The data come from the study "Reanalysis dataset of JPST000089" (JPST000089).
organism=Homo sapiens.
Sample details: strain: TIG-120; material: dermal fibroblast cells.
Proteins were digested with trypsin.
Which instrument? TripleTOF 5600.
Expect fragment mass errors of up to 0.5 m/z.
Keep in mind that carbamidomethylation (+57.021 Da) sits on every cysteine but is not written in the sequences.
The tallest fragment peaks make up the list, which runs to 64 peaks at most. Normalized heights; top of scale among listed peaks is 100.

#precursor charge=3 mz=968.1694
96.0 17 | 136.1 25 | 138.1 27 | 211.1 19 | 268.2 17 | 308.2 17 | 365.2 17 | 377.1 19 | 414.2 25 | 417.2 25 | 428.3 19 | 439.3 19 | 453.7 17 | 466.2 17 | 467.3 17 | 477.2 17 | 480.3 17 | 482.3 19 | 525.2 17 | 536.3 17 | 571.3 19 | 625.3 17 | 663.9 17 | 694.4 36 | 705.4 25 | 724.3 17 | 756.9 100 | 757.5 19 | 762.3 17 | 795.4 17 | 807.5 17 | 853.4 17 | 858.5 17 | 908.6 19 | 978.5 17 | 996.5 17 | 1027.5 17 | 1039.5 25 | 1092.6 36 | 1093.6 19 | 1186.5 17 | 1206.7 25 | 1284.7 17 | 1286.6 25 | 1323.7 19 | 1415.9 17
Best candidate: DCVSNGSLGCPVRLTVGPVTLPSNFQK
Conf.: uncertain
Other contenders: PLGIFSILEEECMFPKATDTSFKNK - outside chance
More than one sequence is compatible with the scan.
Peak annotations (top candidate): y2++ 138.1, y7++ or b8++ 417.2, y4+ 536.3, y13++ 694.4, y21+++ 757.5, b16++ 858.5, y12+ 1286.6